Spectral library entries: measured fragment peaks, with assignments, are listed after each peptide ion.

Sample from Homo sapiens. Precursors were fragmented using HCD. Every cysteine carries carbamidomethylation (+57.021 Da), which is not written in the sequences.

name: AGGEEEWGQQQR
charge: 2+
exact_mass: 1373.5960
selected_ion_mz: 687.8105
productMz: [1060.483,1043.469,1042.484,931.442,913.437,802.399,785.376,759.300,731.306,679.298,678.803,616.319,599.294,573.218,559.298,555.207,539.009,507.976,496.995,471.991,444.173,431.238,426.164,399.153,373.134,316.113,315.131,315.042,303.179,297.122,287.136,284.011,259.094,244.094,241.083,187.072,186.089,175.120,159.093,129.067]
y: [34,6,5,45,5,84,9,11,5,9,6,100,12,12,13,6,8,8,15,16,9,19,8,5,5,7,15,30,11,6,8,7,8,13,5,16,10,10,5,5]
ann: ["y8","y8-NH3","y8-H2O","y7","y7-H2O","y6","y6-NH3","b7","a7","p-NH3 2+","p-H2O 2+","y5","y5-NH3","b6","y4","b6-H2O",null,null,null,null,"b5","y3","b5-H2O",null,"int GGEE",null,"b4",null,"y2","b4-H2O","a4",null,"int EE","int GGE","int EE-H2O","int GE","b3","y1","immonium W","b2"]
Probability correct: 0.99

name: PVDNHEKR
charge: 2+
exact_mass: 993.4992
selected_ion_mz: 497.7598
productMz: [980.533,897.458,880.418,798.390,795.432,781.361,763.361,742.418,692.308,683.361,666.336,610.330,569.319,489.250,451.117,449.232,432.260,399.699,391.185,342.184,333.670,326.246,312.158,303.216,294.954,285.164,253.093,251.151,197.129,175.120,173.130,171.150,169.134,147.114,136.076,129.103,129.055,120.081,111.045,110.072]
y: [6,20,7,100,5,33,5,5,9,53,5,6,28,8,4,18,8,9,7,6,5,4,24,54,4,6,5,4,26,60,4,4,99,4,15,7,22,4,20,24]
ann: [null,"y7",null,"y6",null,"y6-NH3",null,null,"b6","y5","y5-NH3",null,"y4","p-NH3 2+",null,"y7 2+","y3","y6 2+","y6-NH3 2+","y5 2+","y5-NH3 2+",null,"b3","y2",null,"y4 2+",null,null,"b2","y1",null,null,"a2",null,null,null,null,null,null,"immonium H"]
Probability correct: 0.99

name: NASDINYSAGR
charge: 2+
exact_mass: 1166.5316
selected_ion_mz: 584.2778
productMz: [1063.485,1053.481,982.463,964.439,895.427,780.401,667.319,650.291,607.070,575.767,561.414,554.273,553.280,535.924,499.049,496.993,477.971,465.962,456.212,414.196,405.757,390.211,388.148,385.973,370.140,327.359,308.973,303.180,297.143,284.010,256.095,255.110,255.020,232.142,186.088,175.120,169.061,158.093,141.066,113.072]
y: [14,4,100,4,52,42,61,4,3,6,3,4,19,3,4,7,4,5,4,4,3,20,15,4,3,3,6,5,15,15,5,4,5,4,42,4,5,60,16,3]
ann: [null,null,"y9",null,"y8","y7","y6","y6-NH3",null,"p-NH3 2+",null,null,"y5",null,null,null,null,null,null,null,null,"y4","b4",null,"b4-H2O",null,null,"y3",null,null,"b3-NH3","b3-H2O",null,"y2","b2","y1","b2-NH3","a2",null,null]
Probability correct: 0.99